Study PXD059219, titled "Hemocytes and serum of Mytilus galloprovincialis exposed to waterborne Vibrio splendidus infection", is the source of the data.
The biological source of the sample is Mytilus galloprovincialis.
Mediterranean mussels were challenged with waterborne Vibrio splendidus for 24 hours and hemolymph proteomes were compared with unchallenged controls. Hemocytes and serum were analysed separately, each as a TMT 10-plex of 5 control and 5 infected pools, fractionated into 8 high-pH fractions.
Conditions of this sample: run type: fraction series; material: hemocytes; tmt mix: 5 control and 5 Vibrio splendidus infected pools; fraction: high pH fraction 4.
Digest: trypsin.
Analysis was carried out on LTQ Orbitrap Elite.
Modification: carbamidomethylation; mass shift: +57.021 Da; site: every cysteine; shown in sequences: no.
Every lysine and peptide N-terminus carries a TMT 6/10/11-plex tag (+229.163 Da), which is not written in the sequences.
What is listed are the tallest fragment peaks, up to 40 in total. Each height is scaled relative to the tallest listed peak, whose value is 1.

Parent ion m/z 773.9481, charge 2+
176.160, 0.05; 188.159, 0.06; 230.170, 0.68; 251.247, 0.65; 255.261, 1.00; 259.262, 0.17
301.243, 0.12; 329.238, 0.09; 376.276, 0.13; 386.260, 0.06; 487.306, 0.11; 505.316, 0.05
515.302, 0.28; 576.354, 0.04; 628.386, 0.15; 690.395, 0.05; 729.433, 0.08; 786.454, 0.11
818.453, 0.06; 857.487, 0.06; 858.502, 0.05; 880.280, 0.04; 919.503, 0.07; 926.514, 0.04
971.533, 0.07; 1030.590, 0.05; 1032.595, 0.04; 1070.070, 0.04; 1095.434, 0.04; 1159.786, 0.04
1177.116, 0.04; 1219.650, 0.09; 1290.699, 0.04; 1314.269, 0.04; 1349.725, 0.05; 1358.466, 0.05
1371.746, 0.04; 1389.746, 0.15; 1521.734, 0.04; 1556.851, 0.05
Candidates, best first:
  VGEITGANAEK | 99%
Mods: only the fixed ones; Molecular formula: C61[13C]8H117N15[15N]2O22; Mass error: +3.1 ppm; Bond coverage: 10 of 10; Protein match: Thioredoxin (MGAL_10B075704, A0A8B6HLR6); Protein positions: 89-99; Observed mass: 1545.882 Da; Stretches of unproven order: none
Marked peaks: tag ion (230.17) | a1 (301.24) | b1 (329.24) | y1 (376.28) | b2 (386.26) | a3 (487.31) | y2 (505.32) | b3 (515.30) | y3 (576.35) | b4 (628.39) | y4 (690.40) | b5 (729.43) | b6 (786.45) | y6 (818.45) | b7 (857.49) | y7 (919.50) | b8 (971.53) | y8 (1032.60)